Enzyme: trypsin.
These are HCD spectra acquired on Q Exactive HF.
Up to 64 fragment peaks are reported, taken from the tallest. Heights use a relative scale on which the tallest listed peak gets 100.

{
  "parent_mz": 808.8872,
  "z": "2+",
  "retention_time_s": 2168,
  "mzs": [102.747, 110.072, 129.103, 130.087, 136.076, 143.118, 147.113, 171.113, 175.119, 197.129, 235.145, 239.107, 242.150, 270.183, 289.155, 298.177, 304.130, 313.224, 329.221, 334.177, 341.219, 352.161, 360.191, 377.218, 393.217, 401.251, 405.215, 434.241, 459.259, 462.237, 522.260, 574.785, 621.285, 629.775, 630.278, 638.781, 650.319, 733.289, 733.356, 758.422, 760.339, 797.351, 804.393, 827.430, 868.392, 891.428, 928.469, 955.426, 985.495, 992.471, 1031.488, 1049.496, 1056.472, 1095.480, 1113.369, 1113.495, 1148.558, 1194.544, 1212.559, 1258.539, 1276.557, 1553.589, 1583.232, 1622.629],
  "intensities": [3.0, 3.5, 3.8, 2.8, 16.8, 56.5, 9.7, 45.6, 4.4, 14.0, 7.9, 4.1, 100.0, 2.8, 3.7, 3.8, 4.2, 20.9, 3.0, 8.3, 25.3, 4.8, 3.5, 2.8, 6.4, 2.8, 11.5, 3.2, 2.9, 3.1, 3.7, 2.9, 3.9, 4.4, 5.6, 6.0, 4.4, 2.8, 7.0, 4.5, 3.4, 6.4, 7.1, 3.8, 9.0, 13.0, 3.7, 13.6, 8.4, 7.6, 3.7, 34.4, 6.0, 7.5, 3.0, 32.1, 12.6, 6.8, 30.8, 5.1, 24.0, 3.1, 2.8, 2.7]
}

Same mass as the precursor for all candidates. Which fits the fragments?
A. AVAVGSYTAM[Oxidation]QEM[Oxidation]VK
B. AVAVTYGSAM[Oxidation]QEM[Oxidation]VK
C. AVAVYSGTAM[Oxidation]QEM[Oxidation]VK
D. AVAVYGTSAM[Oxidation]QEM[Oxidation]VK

Best fit: D

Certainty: near certain, 99%
Peaks accounted for: 129.103 -> y1-H2O+ | 130.087 -> y1-NH3+ | 136.076 -> immonium Y | 143.118 -> a2+ | 147.113 -> y1+ | 171.113 -> b2+ | 242.150 -> b3+ | 270.183 -> int(VAV) | 313.224 -> a4+ | 329.221 -> y3-CH4SO+ | 334.177 -> int(AVY) | 341.219 -> b4+ | 393.217 -> y3+ | 522.260 -> y4+ | 629.775 -> y11-H2O++ | 630.278 -> y11-H2O++ 13C | 638.781 -> y11++ | 650.319 -> y5+ | 733.356 -> y6-CH4SO+ | 797.351 -> y6+ | 804.393 -> y7-CH4SO+ | 868.392 -> y7+ | 891.428 -> y8-CH4SO+ | 955.426 -> y8+ | 992.471 -> y9-CH4SO+ | 1049.496 -> y10-CH4SO+ | 1056.472 -> y9+ | 1095.480 -> y10-H2O+ | 1113.495 -> y10+ | 1212.559 -> y11-CH4SO+ | 1258.539 -> y11-H2O+ | 1276.557 -> y11+